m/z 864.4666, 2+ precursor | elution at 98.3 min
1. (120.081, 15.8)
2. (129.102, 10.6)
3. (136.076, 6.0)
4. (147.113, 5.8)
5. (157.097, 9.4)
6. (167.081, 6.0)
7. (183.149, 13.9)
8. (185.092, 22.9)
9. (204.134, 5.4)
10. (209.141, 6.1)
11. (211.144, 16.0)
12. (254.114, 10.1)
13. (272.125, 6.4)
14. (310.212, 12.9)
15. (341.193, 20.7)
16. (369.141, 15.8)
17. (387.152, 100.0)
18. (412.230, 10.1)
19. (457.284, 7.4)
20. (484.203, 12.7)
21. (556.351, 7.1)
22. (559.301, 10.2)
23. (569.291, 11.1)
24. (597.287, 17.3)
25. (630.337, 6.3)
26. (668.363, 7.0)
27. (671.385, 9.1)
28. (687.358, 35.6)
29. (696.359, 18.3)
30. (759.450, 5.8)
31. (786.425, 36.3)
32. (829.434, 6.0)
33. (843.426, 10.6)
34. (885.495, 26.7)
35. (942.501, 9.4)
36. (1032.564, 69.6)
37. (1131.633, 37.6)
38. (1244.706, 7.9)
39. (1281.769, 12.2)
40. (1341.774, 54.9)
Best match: PSSDPIVFVVGAFAHGK (confidence 0.99)
Mods: none
Calculated monoisotopic mass: 1726.9043 Da
Intensity explained: 95%
Backbone bonds with an ion: 15 of 16
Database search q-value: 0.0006
Source protein: Ribosomal RNA small subunit methyltransferase NEP1 (EMG1, Q92979)
Location: 191-207
Organism: Homo sapiens
Neutral mass: 1726.919 Da
Peptide ends: one end was not made by the enzyme
Order not fixed by the main ion series: P1-S2
Marked peaks: F immonium 120.08; y1-H2O 129.10; y1 147.11; a2 157.10; b2-H2O 167.08; int(PI-CO) 183.15; b2 185.09; y2 204.13; int(PI) 211.14; b3-H2O 254.11; b3 272.13; int(PIV) 310.21; y3 341.19; b4-H2O 369.14; b4 387.15; y4 412.23; int(PIVF) 457.28; b5 484.20; int(PIVFV) 556.35; y5 559.30; a6 569.29; b6 597.29; y6 630.34; a7 668.36; y13++ 671.39; y7 687.36; b7 696.36; y8 786.43; b8 843.43; y9 885.50; b9 942.50; y10 1032.56; y11 1131.63; y12 1244.71; y13 1341.77

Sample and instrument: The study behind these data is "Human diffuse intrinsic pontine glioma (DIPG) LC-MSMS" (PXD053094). Biological source: Homo sapiens. Experimental condition: material: anti-Flag immunoprecipitate from whole-cell lysate; extract: Flag affinity pull-down, SDS-PAGE gel bands. Proteins were cut into peptides with trypsin. Instrument = Q Exactive HF; fragmentation = HCD.